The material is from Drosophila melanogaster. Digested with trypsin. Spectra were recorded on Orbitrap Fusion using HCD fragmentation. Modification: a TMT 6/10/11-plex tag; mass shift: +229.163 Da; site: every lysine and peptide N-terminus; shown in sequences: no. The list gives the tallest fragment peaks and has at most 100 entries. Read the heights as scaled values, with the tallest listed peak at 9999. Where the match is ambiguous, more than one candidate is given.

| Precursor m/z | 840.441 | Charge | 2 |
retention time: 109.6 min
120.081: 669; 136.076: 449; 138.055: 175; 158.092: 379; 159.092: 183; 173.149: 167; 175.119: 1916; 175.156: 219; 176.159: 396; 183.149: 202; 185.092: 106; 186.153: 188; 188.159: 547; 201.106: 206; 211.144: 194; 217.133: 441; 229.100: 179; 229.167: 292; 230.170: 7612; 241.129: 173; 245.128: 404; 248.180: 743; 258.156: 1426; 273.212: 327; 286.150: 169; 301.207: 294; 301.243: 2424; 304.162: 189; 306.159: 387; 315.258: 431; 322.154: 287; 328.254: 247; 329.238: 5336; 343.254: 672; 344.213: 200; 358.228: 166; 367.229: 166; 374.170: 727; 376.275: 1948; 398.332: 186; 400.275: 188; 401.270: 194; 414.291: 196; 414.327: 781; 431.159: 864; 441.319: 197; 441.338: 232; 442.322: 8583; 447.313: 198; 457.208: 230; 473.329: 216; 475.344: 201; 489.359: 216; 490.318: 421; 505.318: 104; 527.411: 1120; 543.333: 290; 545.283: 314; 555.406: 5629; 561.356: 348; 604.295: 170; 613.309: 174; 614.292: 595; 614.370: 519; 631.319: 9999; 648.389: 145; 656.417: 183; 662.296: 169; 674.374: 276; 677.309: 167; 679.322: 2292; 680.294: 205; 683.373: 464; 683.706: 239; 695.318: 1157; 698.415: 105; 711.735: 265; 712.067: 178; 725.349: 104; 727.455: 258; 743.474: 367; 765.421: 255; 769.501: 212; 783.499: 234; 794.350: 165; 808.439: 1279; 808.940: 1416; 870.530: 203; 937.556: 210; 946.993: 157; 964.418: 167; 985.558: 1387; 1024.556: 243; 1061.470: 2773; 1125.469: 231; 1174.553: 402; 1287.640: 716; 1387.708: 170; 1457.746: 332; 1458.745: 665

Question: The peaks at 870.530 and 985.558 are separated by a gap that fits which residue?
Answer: The residue matching the gap of 115.028 is aspartate (D), residue mass 115.027.

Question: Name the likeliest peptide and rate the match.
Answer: VLIPMSDPFEM[Oxidation]R (98%)

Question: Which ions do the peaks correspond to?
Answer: 631.319: y5-CH4SO; 442.322: b2; 230.170: cleaved tag; 555.406: b3; 329.238: b1; 1061.470: y9-CH4SO; 301.243: a1; 175.119: y1; 258.156: y2-CH4SO; 808.940: precursor-CH4SO(2+) isotope; 985.558: b7; 808.439: precursor-CH4SO(2+); 695.318: y5; 527.411: a3; 431.159: internal PMSD; 414.327: a2; 374.170: internal PFE; 1287.640: y11-CH4SO; 120.081: F immonium; 1174.553: y10-CH4SO; 158.092: y1-NH3; 322.154: y2; 783.499: b5; 1125.469: y9; 870.530: b6; 964.418: y8-CH4SO; 677.309: y5-H2O

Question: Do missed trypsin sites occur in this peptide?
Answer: Missed cleavages: none.

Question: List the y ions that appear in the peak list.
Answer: y1, y2, y5 and y9.

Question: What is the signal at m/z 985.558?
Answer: Peak at m/z 985.558, assigned b7: the first 7 residues (VLIPMSD), charge 1+.

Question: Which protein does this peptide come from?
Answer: Transient receptor potential cation channel protein painless (pain, Q9W0Y6), residues 809 to 820.